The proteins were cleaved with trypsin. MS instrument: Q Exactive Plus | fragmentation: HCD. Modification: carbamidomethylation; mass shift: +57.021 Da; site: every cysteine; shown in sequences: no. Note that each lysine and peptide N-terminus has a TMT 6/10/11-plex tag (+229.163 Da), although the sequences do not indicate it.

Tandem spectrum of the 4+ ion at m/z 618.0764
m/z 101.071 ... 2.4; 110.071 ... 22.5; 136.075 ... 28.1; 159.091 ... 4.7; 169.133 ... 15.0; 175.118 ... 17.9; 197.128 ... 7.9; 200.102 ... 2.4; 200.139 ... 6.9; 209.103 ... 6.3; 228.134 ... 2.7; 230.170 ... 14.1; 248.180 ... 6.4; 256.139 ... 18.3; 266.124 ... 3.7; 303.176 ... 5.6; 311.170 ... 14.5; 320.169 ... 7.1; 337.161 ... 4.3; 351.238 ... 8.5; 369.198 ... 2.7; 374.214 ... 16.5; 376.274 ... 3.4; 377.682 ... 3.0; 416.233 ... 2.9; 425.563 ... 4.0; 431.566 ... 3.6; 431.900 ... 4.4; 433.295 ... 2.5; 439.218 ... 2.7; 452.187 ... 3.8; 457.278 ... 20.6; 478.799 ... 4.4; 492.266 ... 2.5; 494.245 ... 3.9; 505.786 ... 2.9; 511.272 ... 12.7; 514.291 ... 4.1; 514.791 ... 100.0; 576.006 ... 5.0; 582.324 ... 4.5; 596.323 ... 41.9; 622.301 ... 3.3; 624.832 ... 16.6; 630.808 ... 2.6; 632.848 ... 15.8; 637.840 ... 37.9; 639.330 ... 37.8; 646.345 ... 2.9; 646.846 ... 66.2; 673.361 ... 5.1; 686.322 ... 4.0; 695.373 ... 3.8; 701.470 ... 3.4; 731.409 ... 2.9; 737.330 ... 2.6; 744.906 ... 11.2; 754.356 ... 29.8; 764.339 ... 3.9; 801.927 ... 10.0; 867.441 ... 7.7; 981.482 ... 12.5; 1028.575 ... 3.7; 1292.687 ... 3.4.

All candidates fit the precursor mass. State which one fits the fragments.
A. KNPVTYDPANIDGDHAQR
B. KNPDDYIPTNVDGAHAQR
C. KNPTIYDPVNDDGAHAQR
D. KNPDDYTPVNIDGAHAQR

D, i.e. KNPDDYTPVNIDGAHAQR.

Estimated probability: 99%
Fragment assignments: 101.07 [imm Q], 110.07 [imm H], 136.08 [imm Y], 169.13 [PV-CO internal], 175.12 [y1], 197.13 [PV internal], 200.10 [AQ internal], 200.14 [NI-CO internal], 209.10 [AH internal], 228.13 [NI internal], 230.17 [intact tag], 256.14 [y4²⁺], 266.12 [GAH internal], 303.18 [y2], 311.17 [PVN internal], 320.17 [y6²⁺], 337.16 [HAQ internal], 351.24 [b2²⁺], 374.21 [y3], 377.68 [y7²⁺], 457.28 [b4²⁺], 494.25 [y4-NH3], 505.79 [b5-H2O²⁺], 511.27 [y4], 514.79 [b5²⁺], 596.32 [b6²⁺], 622.30 [y6-NH3], 637.84 [b7-H2O²⁺], 639.33 [y6], 646.85 [b7²⁺], 695.37 [b8²⁺], 701.47 [b2], 737.33 [y7-NH3], 744.91 [b9²⁺], 754.36 [y7], 801.93 [b10²⁺], 867.44 [y8], 981.48 [y9], 1028.58 [b5], 1292.69 [b7]